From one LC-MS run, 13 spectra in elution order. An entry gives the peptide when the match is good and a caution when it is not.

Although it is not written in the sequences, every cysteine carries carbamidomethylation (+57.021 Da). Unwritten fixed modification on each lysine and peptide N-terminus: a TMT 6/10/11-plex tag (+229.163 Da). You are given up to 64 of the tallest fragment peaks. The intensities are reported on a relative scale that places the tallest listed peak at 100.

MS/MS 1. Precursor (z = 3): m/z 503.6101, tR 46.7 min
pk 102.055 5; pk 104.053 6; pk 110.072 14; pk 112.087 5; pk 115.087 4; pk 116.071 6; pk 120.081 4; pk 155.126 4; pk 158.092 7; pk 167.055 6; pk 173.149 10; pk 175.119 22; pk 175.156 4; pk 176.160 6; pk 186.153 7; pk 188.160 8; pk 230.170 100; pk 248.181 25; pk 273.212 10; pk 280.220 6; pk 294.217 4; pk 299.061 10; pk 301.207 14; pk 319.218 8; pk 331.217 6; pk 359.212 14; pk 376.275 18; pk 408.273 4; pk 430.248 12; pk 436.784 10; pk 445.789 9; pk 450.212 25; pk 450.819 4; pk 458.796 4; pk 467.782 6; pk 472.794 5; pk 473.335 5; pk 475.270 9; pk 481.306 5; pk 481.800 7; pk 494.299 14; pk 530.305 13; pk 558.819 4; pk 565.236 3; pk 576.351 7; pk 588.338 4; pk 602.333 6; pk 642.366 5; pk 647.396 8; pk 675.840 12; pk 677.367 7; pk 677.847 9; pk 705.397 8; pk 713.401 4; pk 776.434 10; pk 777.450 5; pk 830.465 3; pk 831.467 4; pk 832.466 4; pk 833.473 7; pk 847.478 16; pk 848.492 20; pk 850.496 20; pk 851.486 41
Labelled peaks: y1 +R (175.119); y4 +GSM (450.212); y5 +D (565.236); b1 2+ +K (294.217); b3 2+ +VE (408.273); b4 2+ +E (472.794); b5 2+ +D (530.305); b6 2+ +G (558.819); b7 2+ +S (602.333); y1-NH3 (158.092); immonium E (102.055); immonium M (104.053); immonium R-NH3 (112.087); intact tag (230.170)
ID: KVEEDGSMR
Posterior probability: 0.90
Mods: only the fixed ones | Precursor error: +1.0 ppm | Source protein: Lipocalin/cytosolic fatty-acid binding domain-containing protein (LOC100053653, A0A5F5PJ61) | Location: 49-57 | Measured neutral mass: 1507.808 Da

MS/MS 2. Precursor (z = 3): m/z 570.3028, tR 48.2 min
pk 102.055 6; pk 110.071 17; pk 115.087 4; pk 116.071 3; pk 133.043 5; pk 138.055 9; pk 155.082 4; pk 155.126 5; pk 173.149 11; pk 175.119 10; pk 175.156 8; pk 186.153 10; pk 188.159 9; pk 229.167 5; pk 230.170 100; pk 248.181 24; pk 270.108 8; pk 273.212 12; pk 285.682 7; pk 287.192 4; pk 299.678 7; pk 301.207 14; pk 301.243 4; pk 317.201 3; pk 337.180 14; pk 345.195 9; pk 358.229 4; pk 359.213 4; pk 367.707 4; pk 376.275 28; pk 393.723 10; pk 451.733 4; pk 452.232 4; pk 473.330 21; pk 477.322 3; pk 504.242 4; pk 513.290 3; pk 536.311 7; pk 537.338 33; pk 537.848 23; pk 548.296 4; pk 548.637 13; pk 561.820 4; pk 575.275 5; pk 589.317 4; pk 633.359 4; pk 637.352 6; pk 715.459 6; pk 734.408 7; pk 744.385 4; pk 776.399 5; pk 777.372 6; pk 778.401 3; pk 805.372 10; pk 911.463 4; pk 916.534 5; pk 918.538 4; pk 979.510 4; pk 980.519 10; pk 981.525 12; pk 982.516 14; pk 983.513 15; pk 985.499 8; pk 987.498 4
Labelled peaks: y1 +K (376.275); y2 +C (536.311); y3 +T (637.352); y4 +P (734.408); y4 2+ (367.707); b3 2+ +RPD (299.678); b6 2+ +GTM[Oxidation] (452.232); precursor-CH4SO 3+ (548.637); immonium C(cam) (133.043); intact tag (230.170)
ID: RPDGTM[Oxidation]APTCK selected as M+1
Posterior probability: 0.70
Could also be: another sequence or form, 0.30
Measured neutral mass: 1707.887 Da (M+1 peak)

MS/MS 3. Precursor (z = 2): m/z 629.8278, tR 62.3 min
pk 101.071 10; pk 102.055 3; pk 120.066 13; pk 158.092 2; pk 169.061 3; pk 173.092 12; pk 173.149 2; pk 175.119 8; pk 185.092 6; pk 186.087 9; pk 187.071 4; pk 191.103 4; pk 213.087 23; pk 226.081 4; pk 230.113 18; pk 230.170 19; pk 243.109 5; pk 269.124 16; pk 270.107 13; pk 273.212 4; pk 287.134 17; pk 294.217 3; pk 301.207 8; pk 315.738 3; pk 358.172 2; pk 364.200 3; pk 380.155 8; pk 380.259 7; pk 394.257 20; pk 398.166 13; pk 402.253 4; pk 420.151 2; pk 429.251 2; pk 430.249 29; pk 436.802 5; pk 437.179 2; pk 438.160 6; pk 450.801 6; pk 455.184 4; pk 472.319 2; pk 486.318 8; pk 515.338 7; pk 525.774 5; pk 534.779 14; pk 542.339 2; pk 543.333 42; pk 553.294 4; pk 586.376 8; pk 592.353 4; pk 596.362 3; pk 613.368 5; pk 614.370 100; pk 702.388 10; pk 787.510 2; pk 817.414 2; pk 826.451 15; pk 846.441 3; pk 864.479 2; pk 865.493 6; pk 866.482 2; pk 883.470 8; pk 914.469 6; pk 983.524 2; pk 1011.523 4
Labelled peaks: y1 +T (120.066); y2 +A (191.103); b1 +A (301.207); b2 +E (430.249); b3 +L (543.333); b4 +A (614.370); b6 +PD (826.451); b7 +G (883.470); b8 +Q (1011.523); y1-H2O (102.055); y2-H2O (173.092); y3-H2O (230.113); y4-H2O (358.172); b4-H2O (596.362); a1 (273.212); a2 (402.253); a3 (515.338); a4 (586.376); int(GQ-CO) (158.092); int(PD-CO) (185.092); int(GQ) (186.087); int(PD) (213.087); int(GQG) (243.109); int(PDG) (270.107); int(PDGQ) (398.166); int(PDGQG) (455.184); immonium Q (101.071); intact tag (230.170)
ID: AELAPDGQGAT
Posterior probability: 0.99
Mods: only the fixed ones | Precursor error: +0.5 ppm | Measured neutral mass: 1257.641 Da

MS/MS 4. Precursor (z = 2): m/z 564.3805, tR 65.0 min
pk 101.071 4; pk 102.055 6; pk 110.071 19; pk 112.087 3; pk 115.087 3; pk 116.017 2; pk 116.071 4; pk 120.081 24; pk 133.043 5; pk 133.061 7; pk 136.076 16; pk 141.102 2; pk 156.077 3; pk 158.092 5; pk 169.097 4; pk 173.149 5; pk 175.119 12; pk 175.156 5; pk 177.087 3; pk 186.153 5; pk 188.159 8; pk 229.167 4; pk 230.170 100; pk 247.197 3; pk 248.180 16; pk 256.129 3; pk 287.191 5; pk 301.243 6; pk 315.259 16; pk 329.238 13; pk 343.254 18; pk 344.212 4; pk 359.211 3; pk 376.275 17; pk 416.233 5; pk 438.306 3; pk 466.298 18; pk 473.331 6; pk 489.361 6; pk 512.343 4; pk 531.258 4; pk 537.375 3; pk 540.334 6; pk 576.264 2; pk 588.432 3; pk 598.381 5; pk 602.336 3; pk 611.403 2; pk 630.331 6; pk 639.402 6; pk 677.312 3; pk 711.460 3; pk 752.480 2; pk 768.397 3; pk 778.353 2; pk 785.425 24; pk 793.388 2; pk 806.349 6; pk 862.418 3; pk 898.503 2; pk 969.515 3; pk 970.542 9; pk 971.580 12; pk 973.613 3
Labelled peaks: y1 +K (376.275); y2 +L (489.361); y3 +V (588.432); b1 +G (287.191); b2 +G (344.212); b4 +PV (540.334); b5 +V (639.402); b6 +L (752.480); a5 (611.403); intact tag (230.170)
ID: GGPVVLK
Posterior probability: 0.75
Could also be: another sequence or form, 0.25
Measured neutral mass: 1126.746 Da

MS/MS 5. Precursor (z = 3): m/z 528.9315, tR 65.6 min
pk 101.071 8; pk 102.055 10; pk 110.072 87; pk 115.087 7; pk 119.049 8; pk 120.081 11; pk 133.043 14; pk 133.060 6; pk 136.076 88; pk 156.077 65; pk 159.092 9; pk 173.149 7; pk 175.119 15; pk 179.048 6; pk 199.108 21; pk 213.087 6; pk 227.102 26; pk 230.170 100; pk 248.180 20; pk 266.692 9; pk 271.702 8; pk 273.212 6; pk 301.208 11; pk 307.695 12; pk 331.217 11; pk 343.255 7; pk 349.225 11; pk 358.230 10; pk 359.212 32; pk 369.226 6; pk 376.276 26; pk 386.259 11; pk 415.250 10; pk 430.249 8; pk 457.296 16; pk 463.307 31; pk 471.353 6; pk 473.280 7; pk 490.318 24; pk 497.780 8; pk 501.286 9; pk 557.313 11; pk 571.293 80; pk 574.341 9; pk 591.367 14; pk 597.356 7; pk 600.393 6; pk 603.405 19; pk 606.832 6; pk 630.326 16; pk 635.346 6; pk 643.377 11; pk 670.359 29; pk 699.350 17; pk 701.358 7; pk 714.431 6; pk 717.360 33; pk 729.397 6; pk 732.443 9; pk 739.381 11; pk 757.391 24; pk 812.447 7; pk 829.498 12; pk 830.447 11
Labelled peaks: y1 +H (156.077); b1 +L (343.255); b3 2+ +RD (307.695); b7 2+ (497.780); b9 2+ +FA (606.832); b10 2+ +G (635.346); b3-NH3 (597.356); immonium E (102.055); immonium H (110.072); immonium F (120.081); immonium C(cam) (133.043); intact tag (230.170)
ID: LRDPEGPFAGCH
Posterior probability: 0.65
Could also be: another sequence or form, 0.35
Measured neutral mass: 1583.773 Da

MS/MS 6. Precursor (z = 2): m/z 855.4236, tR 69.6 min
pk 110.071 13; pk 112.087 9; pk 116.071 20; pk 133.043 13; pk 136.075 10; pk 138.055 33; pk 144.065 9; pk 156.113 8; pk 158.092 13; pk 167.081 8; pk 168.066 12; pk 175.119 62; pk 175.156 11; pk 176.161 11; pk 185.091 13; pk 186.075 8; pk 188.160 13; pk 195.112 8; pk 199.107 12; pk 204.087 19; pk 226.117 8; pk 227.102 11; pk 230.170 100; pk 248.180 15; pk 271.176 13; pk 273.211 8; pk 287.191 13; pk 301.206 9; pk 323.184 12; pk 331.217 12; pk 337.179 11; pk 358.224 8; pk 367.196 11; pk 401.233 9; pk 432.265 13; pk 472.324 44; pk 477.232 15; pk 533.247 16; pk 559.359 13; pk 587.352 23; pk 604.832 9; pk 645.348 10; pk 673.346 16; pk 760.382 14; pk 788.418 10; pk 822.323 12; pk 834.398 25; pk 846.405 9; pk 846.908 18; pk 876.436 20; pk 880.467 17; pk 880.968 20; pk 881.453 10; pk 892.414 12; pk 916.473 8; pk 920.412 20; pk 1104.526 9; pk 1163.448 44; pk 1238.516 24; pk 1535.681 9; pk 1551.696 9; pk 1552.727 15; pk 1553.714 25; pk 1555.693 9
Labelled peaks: y1 +R (175.119); y4 +LAL (472.324); y5 +D (587.352); y8 +SSD (876.436); b1 +G (287.191); b2 +N (401.233); b6 (834.398); b10 (1238.516); y1-NH3 (158.092); y2-NH3 (271.176); precursor-H2O 2+ (846.405); precursor-NH3 2+ (846.908); immonium R-NH3 (112.087); intact tag (230.170)
ID: GNFNGDSSDDLALR
Posterior probability: 0.65
Could also be: another sequence or form, 0.35
Measured neutral mass: 1708.833 Da

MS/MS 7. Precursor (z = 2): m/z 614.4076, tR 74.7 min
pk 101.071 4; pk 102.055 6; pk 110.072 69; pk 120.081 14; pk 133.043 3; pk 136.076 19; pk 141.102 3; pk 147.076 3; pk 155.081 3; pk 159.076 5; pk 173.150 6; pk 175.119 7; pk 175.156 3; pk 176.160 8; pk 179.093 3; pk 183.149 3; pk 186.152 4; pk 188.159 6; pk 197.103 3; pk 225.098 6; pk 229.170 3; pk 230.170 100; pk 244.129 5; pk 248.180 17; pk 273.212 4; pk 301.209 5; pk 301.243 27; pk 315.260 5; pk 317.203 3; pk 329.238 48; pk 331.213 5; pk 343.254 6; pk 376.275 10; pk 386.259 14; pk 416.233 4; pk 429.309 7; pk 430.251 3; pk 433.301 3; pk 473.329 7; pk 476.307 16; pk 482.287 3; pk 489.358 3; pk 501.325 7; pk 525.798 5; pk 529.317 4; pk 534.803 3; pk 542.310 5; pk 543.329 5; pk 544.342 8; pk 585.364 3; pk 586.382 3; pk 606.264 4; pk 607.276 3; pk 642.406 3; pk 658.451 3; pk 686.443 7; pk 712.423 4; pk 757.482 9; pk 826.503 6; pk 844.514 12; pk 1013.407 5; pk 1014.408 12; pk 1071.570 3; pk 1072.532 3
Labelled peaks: y1 +K (376.275); y2 +P (473.329); b1 +A (301.209); b3 +VE (529.317); b4 +I (642.406); a1 (273.212); a3 (501.325); immonium E (102.055); intact tag (230.170)
ID: AVEIIPK
Posterior probability: 0.35
Could also be: LADIPLK, 0.15; VGRPGRK, 0.05; another sequence or form, 0.45
The fragments do not clearly separate these candidates.
Measured neutral mass: 1226.801 Da

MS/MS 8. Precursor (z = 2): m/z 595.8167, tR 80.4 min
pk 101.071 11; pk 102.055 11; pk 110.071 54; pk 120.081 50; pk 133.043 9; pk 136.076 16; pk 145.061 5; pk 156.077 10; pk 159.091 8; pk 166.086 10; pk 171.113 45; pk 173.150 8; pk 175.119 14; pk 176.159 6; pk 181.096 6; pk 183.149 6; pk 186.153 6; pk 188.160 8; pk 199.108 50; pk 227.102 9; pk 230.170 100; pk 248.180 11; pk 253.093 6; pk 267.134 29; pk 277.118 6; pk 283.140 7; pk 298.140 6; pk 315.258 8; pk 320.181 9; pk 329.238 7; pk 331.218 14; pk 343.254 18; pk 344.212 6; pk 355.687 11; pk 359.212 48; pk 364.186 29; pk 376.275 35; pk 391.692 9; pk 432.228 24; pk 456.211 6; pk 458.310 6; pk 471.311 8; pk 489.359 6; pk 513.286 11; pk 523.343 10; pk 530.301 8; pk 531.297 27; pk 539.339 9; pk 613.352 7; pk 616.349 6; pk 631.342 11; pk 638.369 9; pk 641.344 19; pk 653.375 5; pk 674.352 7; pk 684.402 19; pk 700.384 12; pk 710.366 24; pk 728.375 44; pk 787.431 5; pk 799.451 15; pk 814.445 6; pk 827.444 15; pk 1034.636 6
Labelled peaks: y1 +F (166.086); y2 +T (267.134); y3 +P (364.186); b1 +E (359.212); b3 +PG (513.286); b4 +Q (641.344); b5 +S (728.375); b6 +V (827.444); b5-H2O (710.366); a1 (331.218); a4 (613.352); a5 (700.384); a6 (799.451); int(PGQ) (283.140); immonium Q (101.071); immonium E (102.055); immonium F (120.081); intact tag (230.170)
ID: EPGQSVPTF
Posterior probability: 0.99
Mods: only the fixed ones | Precursor error: +0.5 ppm | Measured neutral mass: 1189.619 Da

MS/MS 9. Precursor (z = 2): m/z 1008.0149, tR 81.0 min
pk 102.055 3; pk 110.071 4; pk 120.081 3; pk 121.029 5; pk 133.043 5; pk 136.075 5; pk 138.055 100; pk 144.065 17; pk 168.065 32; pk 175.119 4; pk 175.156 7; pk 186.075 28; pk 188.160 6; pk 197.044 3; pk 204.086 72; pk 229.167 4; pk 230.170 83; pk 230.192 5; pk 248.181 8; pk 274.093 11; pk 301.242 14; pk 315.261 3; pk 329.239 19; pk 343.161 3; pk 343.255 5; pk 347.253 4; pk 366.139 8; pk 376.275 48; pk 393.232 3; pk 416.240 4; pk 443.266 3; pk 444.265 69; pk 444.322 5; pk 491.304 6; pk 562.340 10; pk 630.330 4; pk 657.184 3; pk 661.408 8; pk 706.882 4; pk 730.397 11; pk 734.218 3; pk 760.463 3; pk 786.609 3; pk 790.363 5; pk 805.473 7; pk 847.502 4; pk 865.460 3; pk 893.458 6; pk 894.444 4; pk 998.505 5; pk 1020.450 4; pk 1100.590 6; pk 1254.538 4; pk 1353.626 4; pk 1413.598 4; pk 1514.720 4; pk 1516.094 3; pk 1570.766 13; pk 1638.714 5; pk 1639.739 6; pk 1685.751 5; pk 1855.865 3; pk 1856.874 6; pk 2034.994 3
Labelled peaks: y1 +K (376.275); y2 +D (491.304); y3 +A (562.340); y4 +V (661.408); y6 +SV (847.502); y12 (1570.766); b1 +V (329.239); b2 +N[Deamidated] (444.265); b4 +GE (630.330); b5 +C (790.363); b7 +TE (1020.450); b9 +FS (1254.538); b10 +V (1353.626); a1 (301.242); precursor-H2O 2+ (998.505); immonium E (102.055); immonium F (120.081); immonium C(cam) (133.043); intact tag (230.170)
ID: VN[Deamidated]GECTEFSVVADK selected as M+1
Posterior probability: 0.90
Mods: deamidation on N2 | Measured neutral mass: 2014.015 Da (M+1 peak)

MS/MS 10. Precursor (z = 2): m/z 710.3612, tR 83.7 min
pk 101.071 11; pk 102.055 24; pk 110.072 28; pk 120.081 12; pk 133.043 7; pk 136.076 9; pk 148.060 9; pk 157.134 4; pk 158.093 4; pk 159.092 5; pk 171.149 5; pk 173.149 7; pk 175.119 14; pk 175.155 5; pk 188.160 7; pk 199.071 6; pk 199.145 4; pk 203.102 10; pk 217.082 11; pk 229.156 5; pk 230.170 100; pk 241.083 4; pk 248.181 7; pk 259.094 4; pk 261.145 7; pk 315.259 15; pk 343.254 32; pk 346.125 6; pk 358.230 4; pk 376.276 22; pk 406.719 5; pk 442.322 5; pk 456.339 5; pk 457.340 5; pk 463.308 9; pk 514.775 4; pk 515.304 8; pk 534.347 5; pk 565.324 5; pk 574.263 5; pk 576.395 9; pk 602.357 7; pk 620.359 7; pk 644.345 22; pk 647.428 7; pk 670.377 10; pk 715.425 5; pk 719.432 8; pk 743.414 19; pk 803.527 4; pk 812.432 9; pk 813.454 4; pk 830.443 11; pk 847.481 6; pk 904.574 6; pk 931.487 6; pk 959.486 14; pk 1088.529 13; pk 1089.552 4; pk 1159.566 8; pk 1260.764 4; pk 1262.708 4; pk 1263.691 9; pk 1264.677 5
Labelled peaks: y1 +E (148.060); y2 +L (261.145); b1 +L (343.254); b3 +GD (515.304); b4 +E (644.345); b5 +V (743.414); b6 +S (830.443); b7 +E (959.486); b8 +E (1088.529); b9 +A (1159.566); b6-H2O (812.432); a1 (315.259); a7 (931.487); int(SEE) (346.125); immonium E (102.055); intact tag (230.170)
ID: LGDEVSEEALE
Posterior probability: 0.90
Mods: only the fixed ones | Precursor error: +7.0 ppm | Source protein: Calmodulin like 5 (CALML5, A0A9L0RU14) | Location: 166-176 | Measured neutral mass: 1418.708 Da

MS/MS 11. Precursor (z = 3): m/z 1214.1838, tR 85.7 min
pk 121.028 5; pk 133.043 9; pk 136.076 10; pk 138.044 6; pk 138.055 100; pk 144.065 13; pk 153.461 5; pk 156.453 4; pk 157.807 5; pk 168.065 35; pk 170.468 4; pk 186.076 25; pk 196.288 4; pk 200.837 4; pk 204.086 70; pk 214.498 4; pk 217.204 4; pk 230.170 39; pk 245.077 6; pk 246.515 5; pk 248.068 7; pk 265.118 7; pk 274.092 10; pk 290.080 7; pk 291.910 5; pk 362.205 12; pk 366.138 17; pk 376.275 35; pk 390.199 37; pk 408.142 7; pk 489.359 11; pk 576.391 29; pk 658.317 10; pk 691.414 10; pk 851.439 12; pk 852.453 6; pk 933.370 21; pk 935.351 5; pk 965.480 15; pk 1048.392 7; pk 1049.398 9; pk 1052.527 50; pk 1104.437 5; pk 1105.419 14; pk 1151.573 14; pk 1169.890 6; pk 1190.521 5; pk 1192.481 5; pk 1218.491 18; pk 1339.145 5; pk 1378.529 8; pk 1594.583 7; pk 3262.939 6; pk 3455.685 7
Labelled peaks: y1 +K (376.275); y2 +L (489.359); y3 +S (576.391); y4 +D (691.414); y5 +C (851.439); y6 +N (965.480); y7 +S (1052.527); y8 +V (1151.573); b1 +C (390.199); b4 +PGN (658.317); b6 +CD (933.370); b7 +N[Deamidated] (1048.392); b8 +G (1105.419); b9 +L (1218.491); b10 +C (1378.529); a1 (362.205); immonium C(cam) (133.043); immonium Y (136.076); intact tag (230.170); b7 iso1 (1049.398)
ID: CPGNCDN[Deamidated]GLCTNSCEYEDLVSNCDSLK
Posterior probability: 0.99
Mods: deamidation on N7 | Precursor error: -0.1 ppm | Source protein: Cysteine-rich secretory protein 3 (CRISP3, O19010) | Location: 194-220 | Measured neutral mass: 3639.530 Da

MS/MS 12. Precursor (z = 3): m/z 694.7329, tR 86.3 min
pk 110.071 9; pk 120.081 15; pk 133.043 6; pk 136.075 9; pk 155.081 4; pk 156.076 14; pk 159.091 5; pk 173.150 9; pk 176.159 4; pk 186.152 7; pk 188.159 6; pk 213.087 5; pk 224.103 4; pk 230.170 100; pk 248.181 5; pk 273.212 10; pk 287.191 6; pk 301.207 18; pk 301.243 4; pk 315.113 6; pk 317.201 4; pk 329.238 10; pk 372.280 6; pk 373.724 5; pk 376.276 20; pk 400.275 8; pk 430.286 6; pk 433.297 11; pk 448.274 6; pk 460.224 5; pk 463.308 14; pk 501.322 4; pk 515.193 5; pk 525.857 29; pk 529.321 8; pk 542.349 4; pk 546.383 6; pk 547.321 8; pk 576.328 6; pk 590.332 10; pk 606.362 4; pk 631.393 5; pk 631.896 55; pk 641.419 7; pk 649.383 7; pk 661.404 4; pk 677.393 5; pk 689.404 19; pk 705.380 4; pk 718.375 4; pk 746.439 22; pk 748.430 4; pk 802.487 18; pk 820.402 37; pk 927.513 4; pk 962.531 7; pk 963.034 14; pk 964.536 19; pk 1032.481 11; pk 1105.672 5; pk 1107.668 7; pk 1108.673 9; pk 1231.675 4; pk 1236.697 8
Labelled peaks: y1 +K (376.276); y2 +G (433.297); y3 +L (546.383); y5 2+ +KF (525.857); y7 2+ +PD (631.896); y8 2+ +D (689.404); b1 +A (301.207); b2 +F (448.274); b3 +Q (576.328); b4 +E (705.380); b5 +D (820.402); b7 +PD (1032.481); a1 (273.212); immonium F (120.081); intact tag (230.170)
ID: AFQEDPDKFLGK
Posterior probability: 0.99
Mods: only the fixed ones | Precursor error: +0.1 ppm | Measured neutral mass: 2081.177 Da

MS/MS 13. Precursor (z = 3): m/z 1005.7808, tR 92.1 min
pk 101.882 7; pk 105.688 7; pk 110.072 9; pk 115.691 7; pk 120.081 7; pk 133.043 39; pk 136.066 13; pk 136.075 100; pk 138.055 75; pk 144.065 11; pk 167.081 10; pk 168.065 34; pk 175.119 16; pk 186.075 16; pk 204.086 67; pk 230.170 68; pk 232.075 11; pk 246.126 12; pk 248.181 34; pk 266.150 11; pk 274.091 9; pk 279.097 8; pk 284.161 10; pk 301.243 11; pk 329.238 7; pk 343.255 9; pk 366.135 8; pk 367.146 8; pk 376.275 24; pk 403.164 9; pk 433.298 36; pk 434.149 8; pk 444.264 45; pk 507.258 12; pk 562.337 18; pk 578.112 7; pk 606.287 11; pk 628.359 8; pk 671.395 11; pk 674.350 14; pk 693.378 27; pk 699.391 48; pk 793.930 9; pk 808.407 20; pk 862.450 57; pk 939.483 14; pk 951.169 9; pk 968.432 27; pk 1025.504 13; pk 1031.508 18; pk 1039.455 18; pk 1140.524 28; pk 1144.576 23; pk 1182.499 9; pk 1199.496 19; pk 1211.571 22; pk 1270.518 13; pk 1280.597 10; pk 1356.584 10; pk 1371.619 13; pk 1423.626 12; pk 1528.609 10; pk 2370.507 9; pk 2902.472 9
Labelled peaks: y1 +K (376.275); y2 +G (433.298); y3 +E (562.337); y4 +M (693.378); y5 +D (808.407); y6 +C (968.432); y7 +A (1039.455); y8 +C (1199.496); y9 +A (1270.518); y11 +EE (1528.609); b1 +V (329.238); b2 +D (444.264); b4 +PS (628.359); b5 +A (699.391); b6 +Y (862.450); b7 +Y (1025.504); b8 +D (1140.524); b9 +A (1211.571); b10 +C (1371.619); y8-NH3 (1182.499); a1 (301.243); a5 (671.395); int(AC) (232.075); int(YD) (279.097); int(CIE) (403.164); immonium C(cam) (133.043); immonium Y (136.075); intact tag (230.170)
ID: VDPSAYYDACIEEACACDMEGK selected as M+3
Posterior probability: 0.99
Mods: only the fixed ones | Source protein: VWFD domain-containing protein (F6WJD5) | Location: 1046-1067 | Measured neutral mass: 3014.321 Da (M+3 peak)

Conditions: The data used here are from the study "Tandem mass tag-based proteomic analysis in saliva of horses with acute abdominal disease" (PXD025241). Species: Equus caballus. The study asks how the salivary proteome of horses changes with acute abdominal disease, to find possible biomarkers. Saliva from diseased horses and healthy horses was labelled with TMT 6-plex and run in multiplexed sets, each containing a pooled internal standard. Sample conditions: material: saliva; mixed conditions: acute abdominal disease and healthy horses with pooled internal standard. The proteins underwent trypsin digestion. Instrument of acquisition: Q Exactive Plus.